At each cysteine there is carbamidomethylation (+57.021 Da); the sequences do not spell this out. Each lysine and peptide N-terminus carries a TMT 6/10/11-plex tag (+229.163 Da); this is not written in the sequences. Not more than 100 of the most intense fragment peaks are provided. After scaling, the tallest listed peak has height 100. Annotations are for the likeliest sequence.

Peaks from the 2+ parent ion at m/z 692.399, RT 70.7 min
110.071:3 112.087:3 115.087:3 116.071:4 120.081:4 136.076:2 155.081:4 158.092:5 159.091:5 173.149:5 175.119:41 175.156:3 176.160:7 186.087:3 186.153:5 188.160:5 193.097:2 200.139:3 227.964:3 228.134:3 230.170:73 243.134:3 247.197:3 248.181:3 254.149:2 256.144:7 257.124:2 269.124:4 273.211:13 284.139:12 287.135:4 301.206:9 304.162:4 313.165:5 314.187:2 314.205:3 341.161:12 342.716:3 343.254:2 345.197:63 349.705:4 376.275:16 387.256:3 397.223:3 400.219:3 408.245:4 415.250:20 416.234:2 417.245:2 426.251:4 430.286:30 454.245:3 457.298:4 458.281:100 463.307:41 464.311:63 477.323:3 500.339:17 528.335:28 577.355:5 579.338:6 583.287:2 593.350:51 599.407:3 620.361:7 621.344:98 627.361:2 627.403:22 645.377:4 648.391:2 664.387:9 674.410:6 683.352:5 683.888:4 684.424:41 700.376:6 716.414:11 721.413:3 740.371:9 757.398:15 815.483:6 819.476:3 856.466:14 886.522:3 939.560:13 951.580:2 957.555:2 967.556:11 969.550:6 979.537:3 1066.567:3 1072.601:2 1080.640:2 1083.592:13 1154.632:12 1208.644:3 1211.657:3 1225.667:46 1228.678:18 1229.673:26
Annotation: 175.119: y1, 304.162: y2, 417.245: y3, 700.376: y5, 757.398: y6, 856.466: y7, 969.550: y8, 1083.592: y9, 301.206: b1, 415.250: b2, 528.335: b3, 627.403: b4, 684.424: b5, 967.556: b7, 1080.640: b8, 158.092: y1-NH3, 287.135: y2-NH3, 400.219: y3-NH3, 683.352: y5-NH3, 740.371: y6-NH3, 1066.567: y9-NH3, 273.211: a1, 387.256: a2, 500.339: a3, 599.407: a4, 939.560: a7, 683.888: precursor-NH3^2+, 254.149: int VGP, 341.161: int GPW, 397.223: int PWI, 454.245: int GPWI, 112.087: immonium R-NH3, 159.091: immonium W, 230.170: tag ion
Peptide matches:
* ANIVGPWIER, probability 0.99
PTMs: only the fixed ones
Chemical formula: C61[13C]4H103N16[15N]O16
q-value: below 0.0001
Protein match: Alpha-actinin, sarcomeric (Actn, P18091)
Location: 671-680
Species: Drosophila melanogaster
Observed mass: 1382.783 Da
Order not shown by the fragments: P6-W7

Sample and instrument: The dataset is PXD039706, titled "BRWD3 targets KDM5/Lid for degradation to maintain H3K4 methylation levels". The origin of the sample is Drosophila melanogaster. Recorded for this sample: material: embryos; time: 18-24 h after egg laying; extract: anti-HA immunoprecipitation; mixed conditions: BRWD3-HA IP and Oregon-R control IP, 3 replicates each. Cleavage enzyme: trypsin. The instrument was Orbitrap Fusion, and the fragmentation method was HCD.